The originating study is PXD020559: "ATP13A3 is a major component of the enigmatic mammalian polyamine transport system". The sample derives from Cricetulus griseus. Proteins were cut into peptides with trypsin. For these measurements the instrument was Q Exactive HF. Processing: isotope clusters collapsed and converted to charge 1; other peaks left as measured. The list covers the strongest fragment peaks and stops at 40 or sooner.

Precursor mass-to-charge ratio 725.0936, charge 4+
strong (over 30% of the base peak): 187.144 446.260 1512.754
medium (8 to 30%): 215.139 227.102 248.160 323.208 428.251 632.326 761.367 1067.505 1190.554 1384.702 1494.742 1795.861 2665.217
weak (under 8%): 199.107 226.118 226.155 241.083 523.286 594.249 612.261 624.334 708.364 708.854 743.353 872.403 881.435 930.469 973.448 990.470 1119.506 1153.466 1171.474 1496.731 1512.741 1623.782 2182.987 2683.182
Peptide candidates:
  TLEENKEEEGPEPPKAETQEGEPTTK: confident, 99%
Modified residues: none
Monoisotopic mass: 2896.3462 Da
Mass error: -0.3 ppm
Bonds covered: 12 of 25
Protein match: Peptidyl-prolyl cis-trans isomerase E (Ppie, G3HN81)
Position in protein: 109-134
Species: Cricetulus griseus
Precursor neutral mass: 2896.345 Da
Residues the ladder does not order: T1-L2, E3-K6, G10-E12, P13-K15, T18-Q19, G21-E22, P23-T24, T25-K26
Fragment annotation: 248.16 [y2] | 446.26 [y4] | 632.33 [y6] | 761.37 [y7] | 990.47 [y9] | 1119.51 [y10] | 1190.55 [y11] | 1512.75 [y14] | 1795.86 [y17] | 2182.99 [y20] | 215.14 [b2] | 973.45 [b8] | 428.25 [y4-H2O] | 743.35 [y7-H2O] | 872.40 [y8-NH3] | 1494.74 [y14-H2O] | 1623.78 [y15-H2O] | 2665.22 [y24-H2O] | 187.14 [a2] | 199.11 [internal-PT] | 226.16 [internal-PK] | 227.10 [internal-PE] | 323.21 [internal-PPK] | 523.29 [internal-PPKAE] | 624.33 [internal-PPKAET]